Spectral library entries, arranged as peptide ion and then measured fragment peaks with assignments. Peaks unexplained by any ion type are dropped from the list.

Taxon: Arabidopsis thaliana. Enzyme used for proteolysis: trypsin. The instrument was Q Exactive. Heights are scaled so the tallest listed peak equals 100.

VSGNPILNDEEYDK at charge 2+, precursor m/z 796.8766
  m/z 358.170, I 6.5, id b4
  m/z 425.200, I 6.3, id y3
  m/z 551.289, I 3.7, id b6-NH3
  m/z 554.236, I 4.1, id y4
  m/z 618.296, I 25.1, id y10++
  m/z 683.286, I 7.0, id y5
  m/z 912.360, I 29.3, id y7
  m/z 1025.446, I 55.9, id y8
  m/z 1138.529, I 17.4, id y9
  m/z 1235.583, I 100.0, id y10
Posterior probability: 99%